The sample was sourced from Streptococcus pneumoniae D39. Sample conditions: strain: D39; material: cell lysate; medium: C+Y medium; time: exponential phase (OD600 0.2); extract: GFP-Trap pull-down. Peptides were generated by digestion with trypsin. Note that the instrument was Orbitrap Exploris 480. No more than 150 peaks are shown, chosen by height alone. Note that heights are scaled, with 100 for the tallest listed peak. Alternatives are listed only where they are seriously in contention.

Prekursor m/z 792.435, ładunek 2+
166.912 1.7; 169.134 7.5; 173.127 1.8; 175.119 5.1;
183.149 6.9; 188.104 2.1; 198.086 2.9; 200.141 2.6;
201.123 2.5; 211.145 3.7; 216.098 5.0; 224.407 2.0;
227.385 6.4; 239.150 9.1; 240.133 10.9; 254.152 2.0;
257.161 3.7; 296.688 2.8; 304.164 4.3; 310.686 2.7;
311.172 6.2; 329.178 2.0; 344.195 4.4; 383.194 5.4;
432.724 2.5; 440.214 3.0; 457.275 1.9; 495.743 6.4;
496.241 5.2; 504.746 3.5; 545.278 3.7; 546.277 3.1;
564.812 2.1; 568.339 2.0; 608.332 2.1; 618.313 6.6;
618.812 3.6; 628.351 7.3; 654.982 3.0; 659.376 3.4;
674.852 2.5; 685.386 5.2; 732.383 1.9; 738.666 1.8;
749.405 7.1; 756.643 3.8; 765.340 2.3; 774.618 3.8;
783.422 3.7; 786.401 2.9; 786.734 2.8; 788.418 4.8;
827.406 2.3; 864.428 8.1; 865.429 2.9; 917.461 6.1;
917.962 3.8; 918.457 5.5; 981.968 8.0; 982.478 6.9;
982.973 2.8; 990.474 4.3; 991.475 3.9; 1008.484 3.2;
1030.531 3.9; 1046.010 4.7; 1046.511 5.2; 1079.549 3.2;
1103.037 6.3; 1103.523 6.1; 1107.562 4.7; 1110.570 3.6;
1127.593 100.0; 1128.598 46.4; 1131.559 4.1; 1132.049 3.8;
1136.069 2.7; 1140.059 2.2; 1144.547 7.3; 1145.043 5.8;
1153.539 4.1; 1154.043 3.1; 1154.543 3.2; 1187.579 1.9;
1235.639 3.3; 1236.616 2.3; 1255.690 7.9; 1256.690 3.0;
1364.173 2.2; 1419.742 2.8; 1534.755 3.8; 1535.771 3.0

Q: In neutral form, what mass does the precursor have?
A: 1582.855 Da, found by subtracting 1.00728 from the m/z and multiplying the difference by 2.

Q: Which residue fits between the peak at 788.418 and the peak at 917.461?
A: The two peaks differ by 129.043; this matches glutamate (E), residue mass 129.043.

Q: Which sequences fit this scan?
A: LSQKPLEELLEER
How sure: 99%

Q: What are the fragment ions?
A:
ion	m/z
a2	173.127
y1	175.119
int(PL-CO)	183.149
int(SQ-CO)	188.104
int(SQ-H2O)	198.086
b2	201.123
int(PL)	211.145
int(SQ)	216.098
int(QK)	257.161
y2	304.164
b3-H2O	311.172
b3	329.178
int(SQK)	344.195
b4	457.275
y10++	628.351
y5	659.376
precursor-H2O++	783.422
y6	788.418
y7	917.461
y7 isotope	918.457
y8	1030.531
y9-NH3	1110.570
y9	1127.593
y9 isotope	1128.598
y10	1255.690
y10 isotope	1256.690

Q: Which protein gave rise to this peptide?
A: Acetyl-coenzyme A carboxylase carboxyl transferase subunit alpha (accA, Q04M48), residues 236 to 248.

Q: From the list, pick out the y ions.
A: y1, y2, y5, y6, y7, y8, y9 and y10.

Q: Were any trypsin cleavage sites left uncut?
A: Zero missed sites.